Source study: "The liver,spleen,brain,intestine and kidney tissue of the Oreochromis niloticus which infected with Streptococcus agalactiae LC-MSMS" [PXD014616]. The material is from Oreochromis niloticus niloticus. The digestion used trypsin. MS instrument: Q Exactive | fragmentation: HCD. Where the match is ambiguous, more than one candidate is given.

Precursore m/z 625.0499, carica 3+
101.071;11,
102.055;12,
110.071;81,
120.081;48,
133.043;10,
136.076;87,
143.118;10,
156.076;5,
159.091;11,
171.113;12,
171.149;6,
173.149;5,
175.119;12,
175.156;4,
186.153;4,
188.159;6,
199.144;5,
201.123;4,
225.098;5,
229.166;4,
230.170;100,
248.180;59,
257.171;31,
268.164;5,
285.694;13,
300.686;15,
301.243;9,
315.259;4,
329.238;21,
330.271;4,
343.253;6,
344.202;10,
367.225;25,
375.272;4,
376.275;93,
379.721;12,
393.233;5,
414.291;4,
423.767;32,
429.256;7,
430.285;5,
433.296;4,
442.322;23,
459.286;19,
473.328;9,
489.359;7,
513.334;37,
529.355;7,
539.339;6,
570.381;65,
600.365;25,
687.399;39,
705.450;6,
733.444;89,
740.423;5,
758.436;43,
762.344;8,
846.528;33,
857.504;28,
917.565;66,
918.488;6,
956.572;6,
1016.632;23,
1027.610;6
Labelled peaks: 101.071 immonium Q, 110.071 immonium H, 136.076 immonium Y, 143.118 AV-CO internal, 171.113 AV internal, 171.149 VV-CO internal, 199.144 VV internal, 225.098 SH internal, 230.170 whole tag, 257.171 y2++, 300.686 y3++, 301.243 a1+, 329.238 b1+, 344.202 y4++, 376.275 y1+, 379.721 y5++, 429.256 y6++, 442.322 b2+, 513.334 y2+, 570.381 b3+, 600.365 y3+, 687.399 y4+, 705.450 a4+, 733.444 b4+, 740.423 y5-H2O+, 758.436 y5+, 846.528 b5+, 857.504 y6+, 917.565 b6+, 956.572 y7+, 1016.632 b7+, 1027.610 y8+
Rank 1: (+229.16)-VIQYLAVVASSHK(+229.16)
Posterior probability: 0.99
Modifications: a TMT 6/10/11-plex tag on the N-terminus and a TMT 6/10/11-plex tag on K13
Calculated monoisotopic mass: 1872.1239 Da
Precursor error: +2.1 ppm
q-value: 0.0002
Observed mass: 1872.128 Da
Residues the ladder does not order: none